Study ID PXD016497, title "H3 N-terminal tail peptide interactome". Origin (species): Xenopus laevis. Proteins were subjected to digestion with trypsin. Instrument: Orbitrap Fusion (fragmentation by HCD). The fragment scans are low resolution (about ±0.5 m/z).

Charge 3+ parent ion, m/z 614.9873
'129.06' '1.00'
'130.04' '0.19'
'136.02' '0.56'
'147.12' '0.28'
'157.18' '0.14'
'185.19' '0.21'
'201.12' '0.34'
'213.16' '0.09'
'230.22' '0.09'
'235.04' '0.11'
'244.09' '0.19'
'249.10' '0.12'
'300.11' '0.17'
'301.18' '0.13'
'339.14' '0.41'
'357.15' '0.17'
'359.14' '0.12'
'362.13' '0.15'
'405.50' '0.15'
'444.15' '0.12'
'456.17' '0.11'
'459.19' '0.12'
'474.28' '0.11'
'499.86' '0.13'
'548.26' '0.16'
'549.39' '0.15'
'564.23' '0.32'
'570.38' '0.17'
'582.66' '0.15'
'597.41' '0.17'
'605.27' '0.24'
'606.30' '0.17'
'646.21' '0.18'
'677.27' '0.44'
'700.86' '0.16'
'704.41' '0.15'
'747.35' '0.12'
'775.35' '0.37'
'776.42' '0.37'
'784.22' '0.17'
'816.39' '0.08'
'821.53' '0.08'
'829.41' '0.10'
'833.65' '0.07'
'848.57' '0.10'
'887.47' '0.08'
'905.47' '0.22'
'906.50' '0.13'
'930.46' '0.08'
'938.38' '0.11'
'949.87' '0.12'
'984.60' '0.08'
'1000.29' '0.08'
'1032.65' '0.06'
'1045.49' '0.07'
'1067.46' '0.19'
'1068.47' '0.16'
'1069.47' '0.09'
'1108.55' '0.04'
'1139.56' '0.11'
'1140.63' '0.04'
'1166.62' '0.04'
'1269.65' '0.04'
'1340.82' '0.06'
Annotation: 129.06 -> y1-H2O, 136.02 -> imm(Y), 147.12 -> y1, 339.14 -> y6^2+, 357.15 -> y9^3+, 362.13 -> y3, 459.19 -> y4-H2O, 564.23 -> y5, 570.38 -> y10^2+, 677.27 -> y6, 704.41 -> b6, 747.35 -> a7, 775.35 -> b7, 776.42 -> y7, 848.57 -> y15^2+, 887.47 -> y8-H2O, 905.47 -> y8, 906.50 -> y8 13C, 938.38 -> b8, 1067.46 -> b9, 1139.56 -> y10, 1140.63 -> y10 13C, 1166.62 -> b10
Top candidate: FKEVAEAYEVLSDSKK
Confidence: secure, 99%
Precursor error: -0.6 ppm | Share of listed intensity explained: 52% | Backbone bonds with an ion: 9 of 15 | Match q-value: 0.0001 | Neutral mass: 1841.940 Da